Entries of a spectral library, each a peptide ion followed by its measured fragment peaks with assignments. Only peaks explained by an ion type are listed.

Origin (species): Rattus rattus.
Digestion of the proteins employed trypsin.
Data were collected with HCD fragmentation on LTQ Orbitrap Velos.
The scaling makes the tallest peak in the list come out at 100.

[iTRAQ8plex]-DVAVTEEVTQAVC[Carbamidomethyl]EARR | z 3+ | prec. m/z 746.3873
101.071|7 imm Q,
102.055|20 imm E,
112.087|10 imm R-NH3,
143.118|10 internal VA-CO,
171.113|9 internal VA,
175.119|60 y1,
183.113|12 internal VT-H2O,
201.124|14 internal VT,
201.633|7 y3²⁺,
203.103|9 internal TE-CO,
213.088|7 internal TE-H2O,
230.114|12 internal TQ,
231.098|22 internal TE,
259.093|10 internal EE,
290.082|6 internal C[Carbamidomethyl]E,
301.148|6 internal TQA,
360.141|14 internal TEE,
361.117|5 internal C[Carbamidomethyl]EA,
385.234|7 y3-NH3,
402.259|8 y3,
420.237|100 b1,
459.209|6 internal VTEE,
491.310|9 a2,
519.306|50 b2,
562.348|7 a3,
590.343|88 b3,
595.311|6 y10²⁺,
661.419|5 a4,
674.305|15 y5-NH3,
689.412|41 b4,
691.345|5 y5,
772.448|15 b5-H2O,
773.369|12 y6-NH3,
790.469|9 b5,
844.412|20 y7-NH3,
901.481|5 b6-H2O,
919.503|13 b6,
972.471|7 y8-NH3,
1048.545|16 b7,
1073.517|12 y9-NH3
Confidence in the match: 99%

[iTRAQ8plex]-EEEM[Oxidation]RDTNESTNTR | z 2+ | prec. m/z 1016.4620
102.055|31 imm E,
112.087|41 imm R-NH3,
158.093|52 y1-NH3,
175.119|100 y1,
258.154|11 y2-H2O,
259.142|34 y2-NH3,
276.167|17 y2,
373.181|28 y3-NH3,
406.262|13 a1,
434.253|81 b1,
491.252|22 y4,
535.301|18 a2,
563.295|32 b2,
578.289|39 y5,
692.327|15 b3,
821.372|23 y7,
922.420|15 y8
Confidence in the match: 99%

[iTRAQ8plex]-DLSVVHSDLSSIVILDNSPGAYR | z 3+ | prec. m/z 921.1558
110.071|100 imm H,
136.076|20 imm Y,
158.092|13 y1-NH3,
175.119|29 y1,
226.118|10 internal PGA,
305.209|20 cleaved tag,
340.125|28 internal HSD,
420.235|51 b1,
478.278|27 b6²⁺,
533.320|17 b2,
546.265|15 y5-NH3,
563.295|19 y5,
570.301|23 b8-H2O²⁺,
579.307|74 b8²⁺,
602.345|27 b3-H2O,
620.353|48 b3,
635.848|13 b9²⁺,
650.322|16 y6,
670.359|17 b10-H2O²⁺,
691.421|11 a4,
701.407|22 b4-H2O,
713.868|10 b11-H2O²⁺,
719.422|55 b4,
764.364|38 y7,
818.488|70 b5,
992.472|13 y9,
1105.556|10 y10
Confidence in the match: 99%

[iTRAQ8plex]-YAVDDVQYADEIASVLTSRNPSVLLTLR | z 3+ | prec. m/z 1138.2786
101.071|6 imm Q,
136.076|44 imm Y,
158.093|7 y1-NH3,
171.114|5 internal AV,
175.119|41 y1,
187.107|6 internal SV,
187.143|9 internal LT-CO,
207.113|10 internal YA-CO,
215.102|8 internal VD,
215.139|9 internal LT,
228.134|10 internal VQ,
235.107|14 internal YA,
245.077|9 internal DE,
271.177|6 y2-NH3,
286.140|5 internal AVD,
288.203|6 y2,
305.208|13 cleaved tag,
316.114|6 internal ADE,
330.130|24 internal VDD,
350.135|9 internal YAD,
372.221|5 y3-NH3,
389.250|6 y3,
397.243|5 internal PSVL,
401.169|9 internal AVDD,
429.199|5 internal VDDV,
440.278|37 a1,
468.272|100 b1,
511.318|9 a2,
539.310|43 b2,
610.380|6 a3,
615.419|8 y5,
638.383|14 b3,
639.378|5 b3 iso1,
753.408|10 b4,
868.432|34 b5,
898.569|19 y8,
967.495|7 b6,
976.576|5 y18-NH3²⁺,
985.070|12 y18²⁺,
985.575|17 y18²⁺ iso1,
1012.621|10 y9,
1095.559|12 b7,
1339.776|6 y12-NH3
Confidence in the match: 99%